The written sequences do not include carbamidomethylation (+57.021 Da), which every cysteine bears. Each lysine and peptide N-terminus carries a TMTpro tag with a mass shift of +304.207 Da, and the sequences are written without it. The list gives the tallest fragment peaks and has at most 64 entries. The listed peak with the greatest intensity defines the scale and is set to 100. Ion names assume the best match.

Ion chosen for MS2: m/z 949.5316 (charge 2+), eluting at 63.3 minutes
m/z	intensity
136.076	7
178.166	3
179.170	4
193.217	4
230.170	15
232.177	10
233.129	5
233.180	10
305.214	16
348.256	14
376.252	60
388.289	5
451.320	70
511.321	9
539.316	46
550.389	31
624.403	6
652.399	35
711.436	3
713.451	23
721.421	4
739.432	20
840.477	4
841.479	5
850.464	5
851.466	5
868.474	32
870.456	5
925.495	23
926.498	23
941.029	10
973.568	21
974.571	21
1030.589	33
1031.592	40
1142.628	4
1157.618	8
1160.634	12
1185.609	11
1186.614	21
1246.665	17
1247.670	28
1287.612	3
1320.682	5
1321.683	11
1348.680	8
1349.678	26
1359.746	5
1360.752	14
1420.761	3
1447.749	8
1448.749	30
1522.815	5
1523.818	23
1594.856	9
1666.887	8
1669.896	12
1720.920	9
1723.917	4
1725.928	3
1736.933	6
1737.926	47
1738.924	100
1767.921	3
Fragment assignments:
m/z 451.32: y1 +K
m/z 550.39: y2 +V
m/z 713.45: y3 +Y
m/z 973.57: y5 +PY
m/z 1030.59: y6 +G
m/z 1246.67: y8 +SE
m/z 1359.75: y9 +L
m/z 1522.82: y10 +Y
m/z 376.25: b1 +A
m/z 539.32: b2 +Y
m/z 652.40: b3 +L
m/z 739.43: b4 +S
m/z 868.47: b5 +E
m/z 925.50: b6 +G
m/z 1185.61: b8 +PY
m/z 1348.68: b9 +Y
m/z 1447.75: b10 +V
m/z 721.42: b4-H2O
m/z 850.46: b5-H2O
m/z 348.26: a1
m/z 511.32: a2
m/z 624.40: a3
m/z 711.44: a4
m/z 840.48: a5
m/z 1157.62: a8
m/z 1320.68: a9
m/z 136.08: Imm-Y
m/z 305.21: tag ion
m/z 926.50: b6 13C
m/z 974.57: y5 13C
m/z 1031.59: y6 13C
Possible identities:
- AYLSEGPYYVK (99%)
Modified residues: only the fixed ones; Theoretical neutral mass: 1897.0482 Da; Share of listed intensity explained: 57%; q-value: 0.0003; Protein: 26S proteasome non-ATPase regulatory subunit 5 (Psmd5, Q8BJY1); Protein positions: 483-493; Protein's organism: Mus musculus; Order not shown by the fragments: P7-Y8

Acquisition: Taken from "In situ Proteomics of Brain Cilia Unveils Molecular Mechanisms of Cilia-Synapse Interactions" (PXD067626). Taxon: Mus musculus. The sample: extract: streptavidin-enriched biotinylated proteins; fraction: fraction 6. The digest was prepared with trypsin. Fragmentation technique: HCD.